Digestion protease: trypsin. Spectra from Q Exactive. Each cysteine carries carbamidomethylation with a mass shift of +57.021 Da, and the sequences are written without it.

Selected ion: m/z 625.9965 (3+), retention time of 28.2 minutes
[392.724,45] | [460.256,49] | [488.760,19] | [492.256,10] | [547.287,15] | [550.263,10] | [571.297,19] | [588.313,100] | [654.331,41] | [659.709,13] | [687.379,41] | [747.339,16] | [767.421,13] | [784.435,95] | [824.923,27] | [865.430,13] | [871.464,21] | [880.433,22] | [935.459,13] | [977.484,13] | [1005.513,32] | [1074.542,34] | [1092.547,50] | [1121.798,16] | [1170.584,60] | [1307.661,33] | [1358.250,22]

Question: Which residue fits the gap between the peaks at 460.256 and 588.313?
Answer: Observed difference: 128.057. Matching residue: glutamine (Q). Residue mass: 128.059.

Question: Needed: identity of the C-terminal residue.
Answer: R = arginine.

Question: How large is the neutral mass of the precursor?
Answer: Applying (m/z − 1.00728) × 3 yields 1874.968 Da.

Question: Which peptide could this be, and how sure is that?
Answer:
1) VQDLIHGGGGASPVQSPTR, almost certain, 99%

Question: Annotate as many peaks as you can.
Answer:
y7++ 392.724
y4+ 460.256
y5+ 588.313
y14++ 654.331
y6+ 687.379
y16++ 767.421
y7+ 784.435
y17++ 824.923
y8+ 871.464
y18-NH3++ 880.433
b11+ 1005.513
b12-H2O+ 1074.542
b12+ 1092.547
y13+ 1170.584
y14+ 1307.661